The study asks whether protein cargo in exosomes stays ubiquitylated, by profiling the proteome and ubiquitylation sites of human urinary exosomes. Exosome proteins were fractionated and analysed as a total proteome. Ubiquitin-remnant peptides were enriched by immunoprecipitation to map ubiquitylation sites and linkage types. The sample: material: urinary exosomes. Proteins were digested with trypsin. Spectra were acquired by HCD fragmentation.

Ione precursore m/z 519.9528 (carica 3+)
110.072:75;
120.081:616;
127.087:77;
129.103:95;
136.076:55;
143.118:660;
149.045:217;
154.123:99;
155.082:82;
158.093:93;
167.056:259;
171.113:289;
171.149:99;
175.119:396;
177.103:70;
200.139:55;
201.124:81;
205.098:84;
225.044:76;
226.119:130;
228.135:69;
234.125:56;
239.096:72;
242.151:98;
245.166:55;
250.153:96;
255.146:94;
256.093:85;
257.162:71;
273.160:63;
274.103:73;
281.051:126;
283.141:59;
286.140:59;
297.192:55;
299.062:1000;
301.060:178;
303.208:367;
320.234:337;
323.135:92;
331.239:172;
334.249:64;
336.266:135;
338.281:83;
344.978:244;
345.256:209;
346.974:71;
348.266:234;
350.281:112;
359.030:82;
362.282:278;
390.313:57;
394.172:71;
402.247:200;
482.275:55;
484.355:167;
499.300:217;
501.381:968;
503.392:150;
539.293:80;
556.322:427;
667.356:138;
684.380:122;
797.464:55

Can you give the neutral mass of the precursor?
1556.837 Da, which is the difference m/z − 1.00728 multiplied by 3.

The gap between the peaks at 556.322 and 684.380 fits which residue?
Observed difference: 128.058. Matching residue: glutamine (Q). Residue mass: 128.059.

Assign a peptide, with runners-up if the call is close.
GLASDLGFLQGPGAVR
Assignment confidence: 99%

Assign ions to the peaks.
imm(F) 120.081
a2 143.118
y1-17 158.093
b2 171.113
y1 175.119
PGA internal 226.119
GAV internal 228.135
b3 242.151
y5(2+) 250.153
ASD-18 internal 256.093
y2-17 257.162
ASD internal 274.103
QGP internal 283.141
DLG internal 286.140
y4 402.247
y5-17 482.275
y5 499.300
y6 556.322
y7-17 667.356
y7 684.380
y8 797.464

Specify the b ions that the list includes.
b2 and b3.

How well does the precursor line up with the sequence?
The expected m/z is 519.9510, making the error +3.5 ppm.

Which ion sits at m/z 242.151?
The peak at m/z 242.151 is b3: the first 3 residues (GLA), charge 1+.